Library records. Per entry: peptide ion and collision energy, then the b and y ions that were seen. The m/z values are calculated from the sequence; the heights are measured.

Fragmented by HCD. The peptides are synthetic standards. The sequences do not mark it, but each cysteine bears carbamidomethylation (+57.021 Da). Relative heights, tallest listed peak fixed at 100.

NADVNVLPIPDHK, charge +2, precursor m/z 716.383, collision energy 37
1033.57 = 5 "b10"
1032.58 = 9 "y9"
918.54 = 5 "y8"
819.47 = 18 "y7"
706.39 = 39 "y6"
613.29 = 7 "b6"
609.34 = 5 "y5"
514.23 = 4 "b5"
496.25 = 100 "y4"
400.18 = 10 "b4"
399.20 = 6 "y3"
301.11 = 44 "b3"
284.17 = 49 "y2"
186.09 = 61 "b2"
147.11 = 14 "y1"

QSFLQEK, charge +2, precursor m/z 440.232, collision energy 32
751.40 = 26 "y6"
733.35 = 6 "b6"
664.37 = 51 "y5"
517.30 = 100 "y4"
476.25 = 5 "b4"
404.21 = 50 "y3"
363.17 = 3 "b3"
332.69 = 8 "y5(2+)"
276.16 = 48 "y2"
259.15 = 6 "y4(2+)"
216.10 = 8 "b2"
147.11 = 43 "y1"

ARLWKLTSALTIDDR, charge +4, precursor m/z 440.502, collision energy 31
1027.60 = 2 "b9"
869.54 = 3 "b7"
768.49 = 5 "b6"
655.40 = 13 "b5"
619.30 = 31 "y5"
570.85 = 8 "b10(2+)"
527.31 = 29 "b4"
518.26 = 46 "y4"
514.31 = 17 "b9(2+)"
478.79 = 3 "b8(2+)"
435.27 = 47 "b7(2+)"
405.17 = 100 "y3"
384.75 = 9 "b6(2+)"
341.23 = 6 "b3"
310.16 = 2 "y5(2+)"
290.15 = 67 "y2"
259.63 = 7 "y4(2+)"
228.15 = 4 "b2"
175.12 = 60 "y1"

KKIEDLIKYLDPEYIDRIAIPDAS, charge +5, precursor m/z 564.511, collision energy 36
1244.76 = 1 "b10"
1215.69 = 1 "b20(2+)"
1159.14 = 8 "b19(2+)"
1131.68 = 1 "b9"
968.61 = 4 "b8"
931.52 = 2 "b15(2+)"
881.49 = 2 "b22(3+)"
874.98 = 3 "b14(2+)"
840.52 = 16 "b7"
810.79 = 10 "b20(3+)"
793.45 = 18 "b13(2+)"
773.10 = 42 "b19(3+)"
749.42 = 12 "b18(3+)"
735.73 = 2 "y19(3+)"
728.92 = 5 "b12(2+)"
727.43 = 9 "b6"
711.72 = 11 "b17(3+)"
680.40 = 72 "b11(2+)"
622.88 = 19 "b10(2+)"
614.35 = 9 "b5"
566.34 = 14 "b9(2+)"
529.30 = 2 "b13(3+)"
499.32 = 3 "b4"
486.29 = 3 "b12(3+)"
484.81 = 5 "b8(2+)"
453.93 = 7 "b11(3+)"
420.76 = 2 "b7(2+)"
389.17 = 18 "y4"
370.28 = 8 "b3"
364.22 = 1 "b6(2+)"
307.68 = 1 "b5(2+)"
292.11 = 1 "y3"
257.20 = 13 "b2"
250.17 = 1 "b4(2+)"
177.09 = 23 "y2"
129.10 = 58 "b2(2+)"
106.05 = 100 "y1"

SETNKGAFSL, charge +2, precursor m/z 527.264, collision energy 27
966.49 = 1 "y9"
922.43 = 24 "b9"
837.45 = 100 "y8"
835.39 = 51 "b8"
736.40 = 21 "y7"
688.33 = 34 "b7"
622.36 = 10 "y6"
617.29 = 4 "b6"
560.27 = 4 "b5"
494.26 = 2 "y5"
461.72 = 7 "b9(2+)"
432.17 = 3 "b4"
419.23 = 5 "y8(2+)"
418.20 = 3 "b8(2+)"
366.20 = 8 "y3"
344.67 = 2 "b7(2+)"
318.13 = 7 "b3"
219.13 = 89 "y2"
217.08 = 68 "b2"
132.10 = 40 "y1"

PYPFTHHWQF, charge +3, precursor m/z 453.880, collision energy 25
880.41 = 1 "b7"
631.79 = 3 "y9(2+)"
597.78 = 5 "b9(2+)"
550.26 = 12 "y8(2+)"
533.75 = 5 "b8(2+)"
440.71 = 5 "b7(2+)"
294.14 = 2 "y2"
261.12 = 14 "b2"
166.09 = 100 "y1"

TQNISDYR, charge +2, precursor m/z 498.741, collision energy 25
895.43 = 1 "y7"
822.36 = 1 "b7"
767.37 = 100 "y6"
659.30 = 3 "b6"
653.33 = 19 "y5"
544.27 = 1 "b5"
540.24 = 39 "y4"
457.24 = 8 "b4"
453.21 = 4 "y3"
448.22 = 5 "y7(2+)"
384.19 = 1 "y6(2+)"
344.16 = 17 "b3"
338.18 = 36 "y2"
327.17 = 1 "y5(2+)"
230.11 = 61 "b2"
175.12 = 2 "y1"